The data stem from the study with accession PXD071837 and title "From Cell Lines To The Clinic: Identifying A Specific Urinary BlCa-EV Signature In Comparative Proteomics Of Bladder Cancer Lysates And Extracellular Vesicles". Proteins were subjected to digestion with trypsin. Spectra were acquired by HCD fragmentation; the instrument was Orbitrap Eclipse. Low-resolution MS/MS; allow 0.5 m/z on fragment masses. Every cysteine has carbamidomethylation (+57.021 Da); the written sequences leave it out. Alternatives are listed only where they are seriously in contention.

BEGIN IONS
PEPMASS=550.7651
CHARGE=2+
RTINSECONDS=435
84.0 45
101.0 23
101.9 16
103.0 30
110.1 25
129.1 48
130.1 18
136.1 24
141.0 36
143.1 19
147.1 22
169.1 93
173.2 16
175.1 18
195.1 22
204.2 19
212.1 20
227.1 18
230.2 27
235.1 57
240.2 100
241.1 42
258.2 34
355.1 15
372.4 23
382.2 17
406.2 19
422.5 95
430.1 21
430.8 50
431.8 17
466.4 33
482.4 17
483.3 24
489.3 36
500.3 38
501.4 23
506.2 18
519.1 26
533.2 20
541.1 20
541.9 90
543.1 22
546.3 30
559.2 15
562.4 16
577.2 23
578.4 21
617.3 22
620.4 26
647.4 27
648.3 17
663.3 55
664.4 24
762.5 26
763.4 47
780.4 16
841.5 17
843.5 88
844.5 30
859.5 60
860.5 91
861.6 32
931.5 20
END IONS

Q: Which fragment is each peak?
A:
y1: 147.1
y2: 204.2
y5: 489.3
y6: 617.3
y8: 843.5
y8++: 422.5
b2: 258.2
b3: 355.1
y1-H2O: 129.1
b2-H2O: 240.2
b7-H2O: 780.4
a1: 101.0
a2: 230.2
p-H2O++: 541.9
y8 13C: 844.5

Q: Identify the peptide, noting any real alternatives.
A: QEPEQGEVGK
Estimated confidence: 0.99